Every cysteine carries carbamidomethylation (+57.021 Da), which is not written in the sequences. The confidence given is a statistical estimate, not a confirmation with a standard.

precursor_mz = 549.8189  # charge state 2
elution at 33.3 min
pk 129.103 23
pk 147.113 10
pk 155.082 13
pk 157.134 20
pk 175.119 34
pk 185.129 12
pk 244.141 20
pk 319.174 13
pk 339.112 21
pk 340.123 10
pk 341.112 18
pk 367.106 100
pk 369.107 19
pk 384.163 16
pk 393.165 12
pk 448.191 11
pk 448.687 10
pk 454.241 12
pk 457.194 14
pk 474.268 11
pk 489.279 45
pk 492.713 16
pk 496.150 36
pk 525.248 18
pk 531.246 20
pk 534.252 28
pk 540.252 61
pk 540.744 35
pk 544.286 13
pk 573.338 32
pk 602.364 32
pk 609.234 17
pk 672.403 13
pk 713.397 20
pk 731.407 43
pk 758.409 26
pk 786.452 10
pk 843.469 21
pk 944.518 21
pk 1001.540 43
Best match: VGAITIGQSPR - fairly confident, 90%
Molecular formula: C47H83N15O15
Theoretical neutral mass: 1097.6193 Da
Error: +3.6 ppm
Bonds covered: 3 of 10
Observed mass: 1097.623 Da
Marked peaks:
129.103 a2
175.119 y1
544.286 y5
758.409 y7

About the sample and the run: This one is from Moorella thermoacetica ATCC 39073. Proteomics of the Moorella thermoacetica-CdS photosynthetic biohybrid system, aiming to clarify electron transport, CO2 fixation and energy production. Sample conditions: strain: ATCC 39073. Enzyme: trypsin. The fragmentation method was HCD, and the measurements were made on Orbitrap Fusion Lumos.